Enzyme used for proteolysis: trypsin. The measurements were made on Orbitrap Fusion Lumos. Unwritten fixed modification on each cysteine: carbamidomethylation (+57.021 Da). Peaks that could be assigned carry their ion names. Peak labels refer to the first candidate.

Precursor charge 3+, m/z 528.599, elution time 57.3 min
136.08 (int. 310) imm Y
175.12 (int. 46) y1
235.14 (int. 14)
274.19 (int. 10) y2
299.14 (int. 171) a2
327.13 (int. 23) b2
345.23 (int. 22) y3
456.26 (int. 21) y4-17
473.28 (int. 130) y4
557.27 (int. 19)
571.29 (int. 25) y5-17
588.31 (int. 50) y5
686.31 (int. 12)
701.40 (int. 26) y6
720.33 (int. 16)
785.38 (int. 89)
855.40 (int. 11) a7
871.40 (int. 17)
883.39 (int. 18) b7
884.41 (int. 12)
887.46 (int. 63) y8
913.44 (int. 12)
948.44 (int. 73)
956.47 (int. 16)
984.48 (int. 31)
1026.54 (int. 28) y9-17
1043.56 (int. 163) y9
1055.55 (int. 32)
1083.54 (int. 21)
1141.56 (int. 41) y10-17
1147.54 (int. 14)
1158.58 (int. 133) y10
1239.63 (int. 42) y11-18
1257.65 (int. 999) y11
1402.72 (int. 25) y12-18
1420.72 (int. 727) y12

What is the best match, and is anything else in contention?
YYVDRGELDQAVR
How sure: 99%
Alternative assignments: none found

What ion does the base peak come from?
Peak at m/z 1257.65, assigned y11: the last 11 residues (VDRGELDQAVR), charge 1+.

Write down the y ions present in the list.
y1, y2, y3, y4, y5, y6, y8, y9, y10, y11 and y12.

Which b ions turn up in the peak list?
b2 and b7.